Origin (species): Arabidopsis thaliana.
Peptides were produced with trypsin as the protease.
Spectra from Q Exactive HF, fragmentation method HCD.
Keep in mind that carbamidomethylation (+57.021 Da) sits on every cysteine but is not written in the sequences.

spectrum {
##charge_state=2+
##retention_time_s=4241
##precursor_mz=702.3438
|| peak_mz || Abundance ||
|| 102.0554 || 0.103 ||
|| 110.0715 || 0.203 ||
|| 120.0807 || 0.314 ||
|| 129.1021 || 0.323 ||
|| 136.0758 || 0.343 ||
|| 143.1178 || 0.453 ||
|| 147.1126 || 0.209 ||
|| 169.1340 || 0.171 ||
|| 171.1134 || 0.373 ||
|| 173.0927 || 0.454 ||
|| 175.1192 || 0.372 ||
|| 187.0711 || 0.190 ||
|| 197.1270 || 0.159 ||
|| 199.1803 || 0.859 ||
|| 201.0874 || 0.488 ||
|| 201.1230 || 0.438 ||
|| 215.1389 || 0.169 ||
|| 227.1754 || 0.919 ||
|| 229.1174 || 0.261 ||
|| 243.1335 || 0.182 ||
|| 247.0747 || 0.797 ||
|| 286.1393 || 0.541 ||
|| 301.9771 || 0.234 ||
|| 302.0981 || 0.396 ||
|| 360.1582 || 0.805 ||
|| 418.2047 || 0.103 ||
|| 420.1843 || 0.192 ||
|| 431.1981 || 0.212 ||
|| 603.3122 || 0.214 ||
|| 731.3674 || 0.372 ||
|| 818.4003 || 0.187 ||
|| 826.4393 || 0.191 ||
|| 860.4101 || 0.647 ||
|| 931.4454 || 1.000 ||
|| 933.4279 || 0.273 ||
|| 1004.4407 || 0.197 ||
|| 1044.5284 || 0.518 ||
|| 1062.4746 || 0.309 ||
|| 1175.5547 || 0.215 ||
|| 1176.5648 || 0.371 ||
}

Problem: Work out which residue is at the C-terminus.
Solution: Arginine (R).

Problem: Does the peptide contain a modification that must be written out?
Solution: Nope.

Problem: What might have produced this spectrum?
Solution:
* MDILAEQEAVER - 99%

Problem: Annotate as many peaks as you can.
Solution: immonium E 102.0554 | y1 175.1192 | b2 247.0747 | b3 360.1582 | y5 603.3122 | y6 731.3674 | y7 860.4101 | y8 931.4454 | y9 1044.5284
Apparently also in the isolation window: LLLEDDTAIENR/2 at m/z 701.36, with b2 227.1754 | y3 418.2047 | y7 818.4003 | y8 933.4279 | y9 1062.4746 | y10 1175.5547